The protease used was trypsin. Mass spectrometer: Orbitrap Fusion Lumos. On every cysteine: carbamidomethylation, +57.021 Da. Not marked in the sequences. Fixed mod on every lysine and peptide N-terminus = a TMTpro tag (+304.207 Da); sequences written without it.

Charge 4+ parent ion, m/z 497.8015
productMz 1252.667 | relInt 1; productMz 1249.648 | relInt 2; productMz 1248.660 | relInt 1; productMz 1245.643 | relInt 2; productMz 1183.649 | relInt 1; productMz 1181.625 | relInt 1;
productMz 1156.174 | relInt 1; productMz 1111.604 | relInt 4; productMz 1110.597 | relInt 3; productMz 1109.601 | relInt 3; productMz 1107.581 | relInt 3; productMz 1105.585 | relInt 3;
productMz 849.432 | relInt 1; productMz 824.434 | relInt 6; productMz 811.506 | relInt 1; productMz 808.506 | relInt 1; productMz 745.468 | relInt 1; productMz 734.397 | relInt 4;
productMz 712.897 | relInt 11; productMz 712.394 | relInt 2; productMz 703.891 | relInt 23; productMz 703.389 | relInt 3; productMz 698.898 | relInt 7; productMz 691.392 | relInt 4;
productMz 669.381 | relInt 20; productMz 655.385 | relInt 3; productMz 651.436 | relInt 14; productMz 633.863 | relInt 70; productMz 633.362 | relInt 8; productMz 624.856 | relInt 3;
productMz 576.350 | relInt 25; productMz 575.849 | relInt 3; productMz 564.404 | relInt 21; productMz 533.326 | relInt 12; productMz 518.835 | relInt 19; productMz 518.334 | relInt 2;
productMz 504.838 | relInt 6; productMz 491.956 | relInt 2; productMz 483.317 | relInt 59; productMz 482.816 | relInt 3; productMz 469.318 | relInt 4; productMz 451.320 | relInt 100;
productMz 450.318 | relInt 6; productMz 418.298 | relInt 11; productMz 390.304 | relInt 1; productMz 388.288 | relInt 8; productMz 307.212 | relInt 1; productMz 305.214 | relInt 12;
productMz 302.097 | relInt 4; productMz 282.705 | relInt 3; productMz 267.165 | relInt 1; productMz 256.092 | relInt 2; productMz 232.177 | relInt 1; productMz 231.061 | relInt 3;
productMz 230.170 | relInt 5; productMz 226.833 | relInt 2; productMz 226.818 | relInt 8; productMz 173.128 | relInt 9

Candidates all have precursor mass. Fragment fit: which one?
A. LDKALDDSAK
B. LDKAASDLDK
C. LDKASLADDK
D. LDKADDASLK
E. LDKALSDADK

D
How many b and y ions match? 5 for A, 6 for B, 5 for C, 12 for D and 5 for E.

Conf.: confident
Fragment matches: y1 = 451.320, y2 = 564.404, y2²⁺ = 282.705, y3 = 651.436, b1 = 418.298, b2 = 533.326, b3²⁺ = 483.317, b4²⁺ = 518.835, b5²⁺ = 576.350, b6²⁺ = 633.863, b7²⁺ = 669.381, b8²⁺ = 712.897, b6-H2O²⁺ = 624.856, b8-H2O²⁺ = 703.891, a1 = 390.304, internal-DD = 231.061, internal-ADD = 302.097, internal-DKAD = 734.397, intact tag = 305.214